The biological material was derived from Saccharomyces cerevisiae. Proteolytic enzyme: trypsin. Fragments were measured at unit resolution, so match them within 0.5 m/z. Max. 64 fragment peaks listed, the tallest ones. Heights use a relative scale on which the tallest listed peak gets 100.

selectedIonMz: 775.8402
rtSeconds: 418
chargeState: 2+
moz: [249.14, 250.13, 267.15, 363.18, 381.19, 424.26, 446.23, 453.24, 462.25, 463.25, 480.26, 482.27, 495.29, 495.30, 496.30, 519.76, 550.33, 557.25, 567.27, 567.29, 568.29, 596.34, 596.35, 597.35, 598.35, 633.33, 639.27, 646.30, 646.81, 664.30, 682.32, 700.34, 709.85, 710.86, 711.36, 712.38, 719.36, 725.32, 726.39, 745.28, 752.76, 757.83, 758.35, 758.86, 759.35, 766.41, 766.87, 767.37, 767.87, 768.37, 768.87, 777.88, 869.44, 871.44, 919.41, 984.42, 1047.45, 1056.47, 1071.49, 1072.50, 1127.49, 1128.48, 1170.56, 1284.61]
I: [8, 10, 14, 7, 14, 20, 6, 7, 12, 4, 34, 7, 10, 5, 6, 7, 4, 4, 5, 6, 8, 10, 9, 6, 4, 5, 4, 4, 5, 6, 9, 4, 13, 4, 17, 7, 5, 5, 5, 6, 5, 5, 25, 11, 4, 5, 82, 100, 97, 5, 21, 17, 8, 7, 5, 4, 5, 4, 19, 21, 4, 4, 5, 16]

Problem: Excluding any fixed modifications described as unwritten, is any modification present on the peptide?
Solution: The answer is no.

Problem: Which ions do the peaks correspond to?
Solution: 249.14 is b2-18; 250.13 is b2-17; 267.15 is b2; 363.18 is b3-18; 381.19 is b3; 424.26 is y3; 462.25 is b4-18; 480.26 is b4; 495.29 is y4; 550.33 is b5-17; 567.29 is b5; 596.34 is y5; 664.30 is b6-18; 682.32 is b6; 709.85 is b13^2+; 711.36 is y6; 712.38 is y6 13C; 766.87 is parent-18^2+; 869.44 is y8; 984.42 is y9; 1056.47 is b10; 1071.49 is y10; 1127.49 is b11; 1170.56 is y11; 1284.61 is y12

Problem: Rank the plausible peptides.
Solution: EHNVSDSADTAYKN (almost certain)